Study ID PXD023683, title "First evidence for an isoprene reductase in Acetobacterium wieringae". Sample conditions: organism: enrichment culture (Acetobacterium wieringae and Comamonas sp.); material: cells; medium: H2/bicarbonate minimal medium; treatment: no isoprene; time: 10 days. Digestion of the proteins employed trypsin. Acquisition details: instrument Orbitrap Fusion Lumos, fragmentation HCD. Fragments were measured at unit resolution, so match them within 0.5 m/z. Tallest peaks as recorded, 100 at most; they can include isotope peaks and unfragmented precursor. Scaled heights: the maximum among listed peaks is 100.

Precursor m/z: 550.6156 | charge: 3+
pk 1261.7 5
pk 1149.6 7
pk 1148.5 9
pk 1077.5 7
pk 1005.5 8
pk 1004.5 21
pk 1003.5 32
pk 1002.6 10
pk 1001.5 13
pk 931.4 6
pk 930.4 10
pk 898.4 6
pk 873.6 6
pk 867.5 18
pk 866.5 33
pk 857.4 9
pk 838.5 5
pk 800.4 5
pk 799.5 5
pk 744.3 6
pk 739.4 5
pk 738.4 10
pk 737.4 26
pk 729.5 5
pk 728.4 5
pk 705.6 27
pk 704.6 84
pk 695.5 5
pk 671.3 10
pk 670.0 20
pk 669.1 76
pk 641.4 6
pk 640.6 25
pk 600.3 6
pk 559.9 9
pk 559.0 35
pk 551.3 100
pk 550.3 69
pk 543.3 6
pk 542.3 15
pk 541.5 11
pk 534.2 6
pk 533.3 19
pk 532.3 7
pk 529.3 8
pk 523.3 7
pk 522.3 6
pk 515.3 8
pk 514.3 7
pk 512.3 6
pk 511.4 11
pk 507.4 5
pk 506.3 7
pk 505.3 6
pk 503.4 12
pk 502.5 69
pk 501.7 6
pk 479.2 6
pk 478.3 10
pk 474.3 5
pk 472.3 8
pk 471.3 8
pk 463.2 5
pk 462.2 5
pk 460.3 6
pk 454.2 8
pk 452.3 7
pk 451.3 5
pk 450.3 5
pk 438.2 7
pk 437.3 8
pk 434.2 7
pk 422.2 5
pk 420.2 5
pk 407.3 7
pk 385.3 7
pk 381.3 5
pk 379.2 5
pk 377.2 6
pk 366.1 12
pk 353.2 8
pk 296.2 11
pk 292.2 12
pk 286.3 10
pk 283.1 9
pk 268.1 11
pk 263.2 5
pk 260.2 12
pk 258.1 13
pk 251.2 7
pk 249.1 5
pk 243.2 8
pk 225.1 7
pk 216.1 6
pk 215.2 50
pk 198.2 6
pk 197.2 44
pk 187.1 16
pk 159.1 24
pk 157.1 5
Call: EIAGYIHEGAMAFLK
Probability correct: 99%
Next best: -
Modifications: none | Molecular formula: C76H116N18O21S | Error: -2.0 ppm | Cleavages seen: 10 of 14 | Residues the ladder does not order: E1-I2, G9-M11, L14-K15
Labelled peaks: a2 at 215.2; b2-H2O at 225.1; b2 at 243.2; y2 at 260.2; a3 at 286.3; b3-H2O at 296.2; b4-H2O at 353.2; y3 at 407.3; y4-H2O at 460.3; y4 at 478.3; y9++ at 502.5; y10++ at 559.0; y11++ at 640.6; y12++ at 669.1; y13++ at 704.6; y7 at 737.4; y7 iso1 at 738.4; y8 at 866.5; y8 iso1 at 867.5; y9 at 1003.5; y9 iso1 at 1004.5